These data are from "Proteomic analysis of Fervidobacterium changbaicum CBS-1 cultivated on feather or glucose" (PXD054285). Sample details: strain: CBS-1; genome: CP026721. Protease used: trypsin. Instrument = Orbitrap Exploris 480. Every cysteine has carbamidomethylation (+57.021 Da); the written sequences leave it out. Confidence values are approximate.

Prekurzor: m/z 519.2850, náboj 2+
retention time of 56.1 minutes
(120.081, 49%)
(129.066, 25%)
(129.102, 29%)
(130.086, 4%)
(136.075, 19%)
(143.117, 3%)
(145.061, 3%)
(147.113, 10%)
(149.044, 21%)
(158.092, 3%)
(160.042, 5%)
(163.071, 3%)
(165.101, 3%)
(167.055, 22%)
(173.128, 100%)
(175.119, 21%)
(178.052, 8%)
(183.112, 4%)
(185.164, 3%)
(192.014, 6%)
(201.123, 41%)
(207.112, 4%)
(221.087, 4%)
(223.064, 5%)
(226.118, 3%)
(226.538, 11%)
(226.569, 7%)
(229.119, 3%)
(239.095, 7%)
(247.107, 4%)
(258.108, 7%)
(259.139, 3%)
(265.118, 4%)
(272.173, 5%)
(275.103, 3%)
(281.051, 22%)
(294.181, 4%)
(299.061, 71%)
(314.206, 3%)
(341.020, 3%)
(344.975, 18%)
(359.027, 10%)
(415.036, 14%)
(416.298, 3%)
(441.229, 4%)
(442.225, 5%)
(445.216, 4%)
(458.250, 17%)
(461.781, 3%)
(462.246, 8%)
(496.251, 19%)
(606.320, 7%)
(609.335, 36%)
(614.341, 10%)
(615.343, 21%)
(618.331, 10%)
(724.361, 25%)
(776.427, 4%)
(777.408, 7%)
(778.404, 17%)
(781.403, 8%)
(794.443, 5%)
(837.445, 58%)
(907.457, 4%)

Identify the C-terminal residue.
Arginine, i.e. R.

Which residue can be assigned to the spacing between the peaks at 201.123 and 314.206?
For a gap of 113.083, the match is leucine or isoleucine (L/I), with residue mass 113.084.

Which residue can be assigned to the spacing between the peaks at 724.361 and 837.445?
The interval measures 113.084 and matches leucine or isoleucine (L/I), residue mass 113.084.

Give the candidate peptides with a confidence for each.
TVLDIGYTR
Estimated confidence: almost certain, 99%
Lower-ranked matches: none

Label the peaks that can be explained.
173.128	a2
837.445	y7
201.123	b2
609.335	y5
724.361	y6
175.119	y1
496.251	y4
136.075	Imm-Y
183.112	b2-H2O
158.092	y1-NH3
259.139	y2-NH3
314.206	b3
Likely also present: GAEYGVPWR, 2+, precursor 517.76. Ions: b2 129.066, b3 258.108, y3 458.250, y5 614.341, y6 777.408